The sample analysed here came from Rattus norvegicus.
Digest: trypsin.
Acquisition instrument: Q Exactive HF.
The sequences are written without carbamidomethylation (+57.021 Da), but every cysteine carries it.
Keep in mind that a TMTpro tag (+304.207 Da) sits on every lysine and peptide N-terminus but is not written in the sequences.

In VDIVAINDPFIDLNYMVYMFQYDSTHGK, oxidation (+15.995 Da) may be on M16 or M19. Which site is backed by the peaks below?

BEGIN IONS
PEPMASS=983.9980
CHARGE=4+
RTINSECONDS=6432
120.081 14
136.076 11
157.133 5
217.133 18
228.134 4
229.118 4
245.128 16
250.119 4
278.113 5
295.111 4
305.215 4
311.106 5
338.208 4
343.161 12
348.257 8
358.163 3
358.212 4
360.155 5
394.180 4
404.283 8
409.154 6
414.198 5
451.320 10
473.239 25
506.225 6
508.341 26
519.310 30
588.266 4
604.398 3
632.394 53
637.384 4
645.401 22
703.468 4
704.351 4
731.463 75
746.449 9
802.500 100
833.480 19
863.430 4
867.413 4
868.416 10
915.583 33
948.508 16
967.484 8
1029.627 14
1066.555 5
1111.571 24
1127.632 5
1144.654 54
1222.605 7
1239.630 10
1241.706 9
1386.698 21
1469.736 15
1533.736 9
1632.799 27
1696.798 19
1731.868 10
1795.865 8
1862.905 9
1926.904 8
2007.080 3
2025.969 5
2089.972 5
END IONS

The observation of y10 at 1533.736, y11 at 1696.798 and y12 at 1795.865 is consistent with M19 and inconsistent with M16. The residue carrying it is M19: VDIVAINDPFIDLNYMVYM(+15.99)FQYDSTHGK.

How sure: high
Identified fragments:
mz,ion
451.320,y1
508.341,y2
645.401,y3
746.449,y4
833.480,y5
948.508,y6
1111.571,y7
1239.630,y8
1386.698,y9
1533.736,y10
1696.798,y11
1795.865,y12
1926.904,y13
2089.972,y14
404.283,b1
519.310,b2
632.394,b3
731.463,b4
802.500,b5
915.583,b6
1029.627,b7
1144.654,b8
1241.706,b9
2007.080,b15
1222.605,y8-NH3
1469.736,y10-CH4SO
1632.799,y11-CH4SO
1731.868,y12-CH4SO
1862.905,y13-CH4SO
2025.969,y14-CH4SO
1127.632,b8-NH3
604.398,a3
703.468,a4
217.133,internal-PF-CO
228.134,internal-IN
229.118,internal-DI
245.128,internal-PF
250.119,internal-NY-CO
278.113,internal-NY
295.111,internal-YM
311.106,internal-YM(+15.99)
343.161,internal-IND
358.212,internal-PFI
360.155,internal-DPF
394.180,internal-YMV
409.154,internal-NYM
414.198,internal-AIND
473.239,internal-DPFI
506.225,internal-DLNY
120.081,F immonium
136.076,Y immonium
305.215,whole tag